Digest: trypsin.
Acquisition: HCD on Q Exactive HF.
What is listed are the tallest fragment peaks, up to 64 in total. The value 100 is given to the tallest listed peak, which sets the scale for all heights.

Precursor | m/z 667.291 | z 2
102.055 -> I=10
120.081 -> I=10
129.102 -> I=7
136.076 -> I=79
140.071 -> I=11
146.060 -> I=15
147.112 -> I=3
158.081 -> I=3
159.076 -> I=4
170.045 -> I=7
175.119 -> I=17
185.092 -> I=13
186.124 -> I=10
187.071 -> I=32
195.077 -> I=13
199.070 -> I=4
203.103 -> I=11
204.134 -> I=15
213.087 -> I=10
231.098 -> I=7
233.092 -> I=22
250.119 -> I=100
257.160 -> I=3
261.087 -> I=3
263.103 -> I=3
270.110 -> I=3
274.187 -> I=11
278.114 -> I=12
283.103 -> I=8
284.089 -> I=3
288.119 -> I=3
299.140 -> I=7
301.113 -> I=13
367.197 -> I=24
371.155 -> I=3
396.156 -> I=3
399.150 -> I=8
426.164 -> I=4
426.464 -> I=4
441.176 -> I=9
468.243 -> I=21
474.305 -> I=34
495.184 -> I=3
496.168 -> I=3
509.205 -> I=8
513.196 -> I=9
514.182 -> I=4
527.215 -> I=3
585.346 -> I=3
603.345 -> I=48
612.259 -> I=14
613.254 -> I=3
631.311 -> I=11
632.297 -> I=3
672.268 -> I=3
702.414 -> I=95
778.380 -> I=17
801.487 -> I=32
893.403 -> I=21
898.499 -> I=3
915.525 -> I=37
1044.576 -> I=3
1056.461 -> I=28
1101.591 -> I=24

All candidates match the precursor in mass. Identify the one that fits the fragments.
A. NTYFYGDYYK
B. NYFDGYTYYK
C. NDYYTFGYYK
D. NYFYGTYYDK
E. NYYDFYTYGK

Choice E, NYYDFYTYGK. b and y ions matched: 1 for A, 3 for B, 2 for C, 3 for D and 10 for E.

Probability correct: 99%
Explained peaks:
imm(F) 120.081
y1-H2O 129.102
imm(Y) 136.076
y1 147.112
y2-H2O 186.124
y2 204.134
a2 250.119
b2-NH3 261.087
b2 278.114
y3 367.197
int YDF 426.164
b3 441.176
y4 468.243
int DFYT 527.215
y5 631.311
y6 778.380
y7 893.403
y8 1056.461